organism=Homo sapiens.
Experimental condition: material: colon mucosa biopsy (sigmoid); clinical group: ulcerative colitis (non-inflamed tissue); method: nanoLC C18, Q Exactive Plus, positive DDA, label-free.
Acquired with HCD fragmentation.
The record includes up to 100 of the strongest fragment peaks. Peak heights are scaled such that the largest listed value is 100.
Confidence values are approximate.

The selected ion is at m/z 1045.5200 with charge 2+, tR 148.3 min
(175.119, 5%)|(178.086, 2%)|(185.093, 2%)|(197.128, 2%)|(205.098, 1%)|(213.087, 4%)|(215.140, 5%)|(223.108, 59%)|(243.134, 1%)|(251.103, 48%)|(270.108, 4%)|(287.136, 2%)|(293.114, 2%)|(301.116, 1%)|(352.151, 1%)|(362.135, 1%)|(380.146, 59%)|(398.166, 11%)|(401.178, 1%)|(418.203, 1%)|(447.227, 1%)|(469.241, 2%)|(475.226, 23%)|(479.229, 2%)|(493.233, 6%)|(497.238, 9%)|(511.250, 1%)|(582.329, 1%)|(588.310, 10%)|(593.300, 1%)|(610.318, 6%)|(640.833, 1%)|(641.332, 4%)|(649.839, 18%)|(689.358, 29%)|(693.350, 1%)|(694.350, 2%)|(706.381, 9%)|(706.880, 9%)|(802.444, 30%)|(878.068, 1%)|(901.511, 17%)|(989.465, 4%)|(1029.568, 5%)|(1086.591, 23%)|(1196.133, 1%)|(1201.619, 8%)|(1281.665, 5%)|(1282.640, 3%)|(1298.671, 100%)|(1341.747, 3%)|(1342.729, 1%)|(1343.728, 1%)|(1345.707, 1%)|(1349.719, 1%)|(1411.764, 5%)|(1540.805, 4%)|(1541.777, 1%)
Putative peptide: [Acetyl]-EKSYELPDGQVITIGNER - 0.90
Molecular formula: C90H144N24O33 | Monoisotopic mass: 2089.0328 Da | Precursor error: -3.5 ppm | Intensity explained: 93% | Cleavages seen: 13 of 17 | Observed mass: 2089.025 Da
Peak annotations: 175.119 (y1) | 185.093 (PD-CO internal) | 197.128 (IT-H2O internal) | 213.087 (PD internal) | 215.140 (IT internal) | 223.108 (SY-CO internal) | 243.134 (EL internal) | 251.103 (SY internal) | 270.108 (PDG internal) | 287.136 (y2-NH3) | 293.114 (YE internal) | 301.116 (DGQ internal) | 362.135 (SYE-H2O internal) | 380.146 (SYE internal) | 398.166 (PDGQ internal) | 401.178 (y3-NH3) | 418.203 (y3) | 475.226 (y4) | 493.233 (SYEL internal) | 497.238 (PDGQV internal) | 588.310 (y5) | 610.318 (PDGQVI internal) | 640.833 (y12-H2O++) | 641.332 (y12-NH3++) | 649.839 (y12++) | 689.358 (y6) | 706.381 (y13++) | 706.880 (y13++ iso1) | 802.444 (y7) | 901.511 (y8) | 1029.568 (y9) | 1086.591 (y10) | 1201.619 (y11) | 1298.671 (y12) | 1411.764 (y13) | 1540.805 (y14)